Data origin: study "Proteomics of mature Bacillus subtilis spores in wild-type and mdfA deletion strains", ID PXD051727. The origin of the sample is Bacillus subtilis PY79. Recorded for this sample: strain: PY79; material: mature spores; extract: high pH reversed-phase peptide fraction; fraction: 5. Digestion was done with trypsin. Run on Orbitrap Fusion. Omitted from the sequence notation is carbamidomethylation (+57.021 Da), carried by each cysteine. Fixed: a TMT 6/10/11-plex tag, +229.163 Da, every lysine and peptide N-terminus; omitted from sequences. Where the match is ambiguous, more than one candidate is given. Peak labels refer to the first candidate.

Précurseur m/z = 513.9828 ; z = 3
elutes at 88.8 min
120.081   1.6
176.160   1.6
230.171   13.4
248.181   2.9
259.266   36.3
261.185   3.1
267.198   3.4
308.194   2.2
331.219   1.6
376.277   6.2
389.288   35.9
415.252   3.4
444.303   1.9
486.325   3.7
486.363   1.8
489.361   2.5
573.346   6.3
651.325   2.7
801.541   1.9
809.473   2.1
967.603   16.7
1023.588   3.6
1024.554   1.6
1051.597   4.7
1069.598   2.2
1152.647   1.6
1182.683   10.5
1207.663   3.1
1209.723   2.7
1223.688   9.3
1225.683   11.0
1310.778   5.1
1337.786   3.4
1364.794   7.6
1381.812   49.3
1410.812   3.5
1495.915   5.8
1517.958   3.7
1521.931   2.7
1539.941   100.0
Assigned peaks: {"376.277": "y_1+ +K", "489.361": "y_2+ +L", "967.603": "y_6+", "1209.723": "y_8+ +LE", "331.219": "b_1+ +T", "444.303": "b_2+ +L", "573.346": "b_3+ +E", "1051.597": "b_7+", "1023.588": "a_7+", "1539.941": "parent+", "230.171": "cleaved tag"}
Candidate sequences:
1. TLELLTELK with a sodium ion in place of a proton (+21.982 Da) (unlocalised) (0.40)
2. none of these (0.60)
Measured neutral mass: 1538.927 Da